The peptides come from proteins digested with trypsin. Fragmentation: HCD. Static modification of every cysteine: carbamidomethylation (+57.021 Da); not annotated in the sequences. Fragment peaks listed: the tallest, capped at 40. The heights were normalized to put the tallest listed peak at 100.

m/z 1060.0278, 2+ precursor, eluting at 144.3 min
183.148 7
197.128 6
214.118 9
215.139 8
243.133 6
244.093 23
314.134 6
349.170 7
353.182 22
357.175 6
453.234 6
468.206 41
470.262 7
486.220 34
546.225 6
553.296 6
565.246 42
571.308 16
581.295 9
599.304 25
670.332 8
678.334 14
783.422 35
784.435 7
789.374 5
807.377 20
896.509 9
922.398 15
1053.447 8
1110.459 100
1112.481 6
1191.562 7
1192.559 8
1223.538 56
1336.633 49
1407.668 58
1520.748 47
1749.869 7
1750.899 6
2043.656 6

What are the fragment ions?
- 349.170: y3 +SDK
- 565.246: y5 +SE
- 678.334: y6 +L
- 807.377: y7 +E
- 922.398: y8 +D
- 1053.447: y9 +M
- 1110.459: y10 +G
- 1223.538: y11 +L
- 1336.633: y12 +I
- 1407.668: y13 +A
- 1520.748: y14 +I
- 243.133: b2 +EL
- 486.220: b4 +QD
- 599.304: b5 +I
- 783.422: b7 +IA
- 896.509: b8 +I
- 789.374: y7-H2O
- 353.182: b3-H2O
- 468.206: b4-H2O
- 581.295: b5-H2O
- 215.139: a2
- 571.308: a5
- 244.093: QD internal
- 357.175: LQD internal
- 470.262: LQDI internal

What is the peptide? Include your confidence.
1) ELQDIIAILGMDELSESDK, probability 99%

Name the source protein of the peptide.
ATP synthase subunit beta (atpD, Q6MGM7, Bdellovibrio bacteriovorus), residues 376 to 394.

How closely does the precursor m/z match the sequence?
Calculation gives m/z 1060.0274, hence an error of +0.4 ppm.